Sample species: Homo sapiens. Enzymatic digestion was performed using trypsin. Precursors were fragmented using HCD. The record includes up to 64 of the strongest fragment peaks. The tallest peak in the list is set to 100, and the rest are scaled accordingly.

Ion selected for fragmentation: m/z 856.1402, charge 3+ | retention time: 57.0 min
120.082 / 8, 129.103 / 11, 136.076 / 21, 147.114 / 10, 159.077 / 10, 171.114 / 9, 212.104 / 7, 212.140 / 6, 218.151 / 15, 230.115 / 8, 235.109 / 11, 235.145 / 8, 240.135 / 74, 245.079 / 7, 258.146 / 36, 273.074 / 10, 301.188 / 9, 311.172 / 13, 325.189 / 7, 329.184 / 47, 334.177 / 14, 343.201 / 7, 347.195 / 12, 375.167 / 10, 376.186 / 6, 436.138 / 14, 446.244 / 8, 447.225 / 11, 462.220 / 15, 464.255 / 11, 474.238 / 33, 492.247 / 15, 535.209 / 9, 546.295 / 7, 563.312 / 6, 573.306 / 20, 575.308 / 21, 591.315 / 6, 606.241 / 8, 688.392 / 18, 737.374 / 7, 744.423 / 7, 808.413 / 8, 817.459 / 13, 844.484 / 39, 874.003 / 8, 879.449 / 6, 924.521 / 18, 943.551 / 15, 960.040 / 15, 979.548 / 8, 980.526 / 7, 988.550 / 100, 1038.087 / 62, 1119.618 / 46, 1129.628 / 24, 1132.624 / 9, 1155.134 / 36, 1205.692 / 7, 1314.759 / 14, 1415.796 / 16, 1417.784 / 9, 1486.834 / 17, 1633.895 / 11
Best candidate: GTVAYVGATLFATGKWVGVILDEAK
Certainty: 99%
Other contenders: none
Modified residues: none; Calculated mass: 2565.3843 Da; Mass error: +5.6 ppm; Intensity explained: 85%; Bond coverage: 21 of 24; From protein: Dynactin subunit 1 (DCTN1, Q14203); Taxon: Homo sapiens; Observed mass: 2565.399 Da; Order not fixed by the main ion series: G1-T2, G14-K15, G18-V19
Peak assignments:
120.082 / 8 "imm. F", 129.103 / 11 "y1-H2O", 136.076 / 21 "imm. Y", 147.114 / 10 "y1", 159.077 / 10 "b2", 171.114 / 9 "internal VA", 212.104 / 7 "internal GAT-H2O", 212.140 / 6 "unassigned", 218.151 / 15 "y2", 230.115 / 8 "internal GAT", 235.109 / 11 "internal AY", 235.145 / 8 "unassigned", 240.135 / 74 "b3-H2O", 245.079 / 7 "internal DE", 258.146 / 36 "b3", 273.074 / 10 "unassigned", 301.188 / 9 "a4", 311.172 / 13 "b4-H2O", 325.189 / 7 "unassigned", 329.184 / 47 "b4", 334.177 / 14 "internal VAY", 343.201 / 7 "internal GATL", 347.195 / 12 "y3", 375.167 / 10 "unassigned", 376.186 / 6 "unassigned", 436.138 / 14 "unassigned", 446.244 / 8 "unassigned", 447.225 / 11 "unassigned", 462.220 / 15 "y4", 464.255 / 11 "a5", 474.238 / 33 "b5-H2O", 492.247 / 15 "b5", 535.209 / 9 "unassigned", 546.295 / 7 "unassigned", 563.312 / 6 "unassigned", 573.306 / 20 "b6-H2O", 575.308 / 21 "y5", 591.315 / 6 "b6", 606.241 / 8 "unassigned", 688.392 / 18 "y6", 737.374 / 7 "unassigned", 744.423 / 7 "unassigned", 808.413 / 8 "unassigned", 817.459 / 13 "y15++", 844.484 / 39 "y8", 874.003 / 8 "y16++", 879.449 / 6 "unassigned", 924.521 / 18 "y17++", 943.551 / 15 "y9", 960.040 / 15 "y18++", 979.548 / 8 "y19-H2O++", 980.526 / 7 "unassigned", 988.550 / 100 "y19++", 1038.087 / 62 "y20++", 1119.618 / 46 "y21++", 1129.628 / 24 "y10", 1132.624 / 9 "unassigned", 1155.134 / 36 "y22++", 1205.692 / 7 "unassigned", 1314.759 / 14 "y12", 1415.796 / 16 "y13", 1417.784 / 9 "unassigned", 1486.834 / 17 "y14", 1633.895 / 11 "y15"